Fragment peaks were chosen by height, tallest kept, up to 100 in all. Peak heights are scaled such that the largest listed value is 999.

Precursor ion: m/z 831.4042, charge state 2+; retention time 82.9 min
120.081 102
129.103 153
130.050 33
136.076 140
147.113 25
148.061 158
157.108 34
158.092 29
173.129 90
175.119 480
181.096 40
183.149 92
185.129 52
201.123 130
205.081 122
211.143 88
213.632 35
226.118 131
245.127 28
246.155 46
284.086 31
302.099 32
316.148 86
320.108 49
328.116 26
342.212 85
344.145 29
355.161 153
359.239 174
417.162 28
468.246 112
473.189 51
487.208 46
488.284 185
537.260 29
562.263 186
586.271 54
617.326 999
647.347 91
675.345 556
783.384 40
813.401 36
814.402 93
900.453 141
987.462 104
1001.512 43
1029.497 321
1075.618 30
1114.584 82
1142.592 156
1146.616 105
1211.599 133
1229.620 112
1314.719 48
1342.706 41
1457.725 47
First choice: REFELPQELSLDGE - fair / REFEIPQELSLDGE - speculative
Peak identities under the best match: 148.061 -> y1, 205.081 -> y2, 320.108 -> y3, 987.462 -> y9, 562.263 -> b4, 675.345 -> b5, 900.453 -> b7, 1029.497 -> b8, 1142.592 -> b9, 1229.620 -> b10, 1342.706 -> b11, 1457.725 -> b12, 130.050 -> y1-18, 302.099 -> y3-18, 1211.599 -> b10-18, 647.347 -> a5, 1114.584 -> a9, 316.148 -> int(SLD), 355.161 -> int(PQE), 468.246 -> int(ELPQ), 120.081 -> imm(F)

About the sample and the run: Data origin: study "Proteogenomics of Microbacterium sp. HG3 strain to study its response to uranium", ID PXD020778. Sample species: Microbacterium sp. Experimental condition: strain: HG3. Digested with trypsin. Mass spectrometer: Q Exactive HF.